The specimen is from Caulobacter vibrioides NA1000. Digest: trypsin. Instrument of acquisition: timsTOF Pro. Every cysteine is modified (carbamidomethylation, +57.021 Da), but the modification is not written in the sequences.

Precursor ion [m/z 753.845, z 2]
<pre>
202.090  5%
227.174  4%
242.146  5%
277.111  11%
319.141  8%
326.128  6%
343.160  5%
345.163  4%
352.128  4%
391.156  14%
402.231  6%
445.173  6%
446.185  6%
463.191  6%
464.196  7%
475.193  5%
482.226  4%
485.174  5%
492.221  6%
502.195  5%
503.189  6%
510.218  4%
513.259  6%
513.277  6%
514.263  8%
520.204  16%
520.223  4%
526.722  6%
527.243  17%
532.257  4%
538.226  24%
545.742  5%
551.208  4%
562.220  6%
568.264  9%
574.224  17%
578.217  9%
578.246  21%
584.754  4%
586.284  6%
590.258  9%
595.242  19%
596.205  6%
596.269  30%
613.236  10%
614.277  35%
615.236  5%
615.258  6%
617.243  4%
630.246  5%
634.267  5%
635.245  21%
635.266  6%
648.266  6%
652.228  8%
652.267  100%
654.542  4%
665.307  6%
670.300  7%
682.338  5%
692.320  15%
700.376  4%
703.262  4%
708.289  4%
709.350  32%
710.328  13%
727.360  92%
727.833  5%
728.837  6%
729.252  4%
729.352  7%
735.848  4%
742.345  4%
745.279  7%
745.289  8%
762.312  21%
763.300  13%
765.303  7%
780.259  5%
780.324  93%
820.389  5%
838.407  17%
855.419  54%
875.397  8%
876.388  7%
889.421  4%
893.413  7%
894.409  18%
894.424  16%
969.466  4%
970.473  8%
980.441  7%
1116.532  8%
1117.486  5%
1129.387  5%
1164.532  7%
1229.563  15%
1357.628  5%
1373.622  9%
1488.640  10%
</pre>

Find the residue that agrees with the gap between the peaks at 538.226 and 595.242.
The gap is 57.016, which matches glycine (G), residue mass 57.021.

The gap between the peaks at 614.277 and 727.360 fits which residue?
The difference is 113.083, which corresponds to leucine or isoleucine (L/I), residue mass 113.084.

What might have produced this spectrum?
LNDPSSIQGGFNSGN
Certainty: very strong

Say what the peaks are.
| m/z | ion |
|---|---|
| 277.111 | y(3)+ |
| 391.156 | y(4)+ |
| 538.226 | y(5)+ |
| 595.242 | y(6)+ |
| 652.267 | y(7)+ |
| 780.324 | y(8)+ |
| 893.413 | y(9)+ |
| 980.441 | y(10)+ |
| 1164.532 | y(12)+ |
| 343.160 | b(3)+ |
| 527.243 | b(5)+ |
| 614.277 | b(6)+ |
| 727.360 | b(7)+ |
| 855.419 | b(8)+ |
| 969.466 | b(10)+ |
| 1116.532 | b(11)+ |
| 578.217 | y(6)-NH3+ |
| 635.245 | y(7)-NH3+ |
| 762.312 | y(8)-H2O+ |
| 763.300 | y(8)-NH3+ |
| 875.397 | y(9)-H2O+ |
| 876.388 | y(9)-NH3+ |
| 510.218 | b(5)-NH3+ |
| 596.269 | b(6)-H2O+ |
| 709.350 | b(7)-H2O+ |
| 710.328 | b(7)-NH3+ |
| 894.424 | b(9)-H2O+ |
| 586.284 | a(6)+ |
| 319.141 | GFN internal |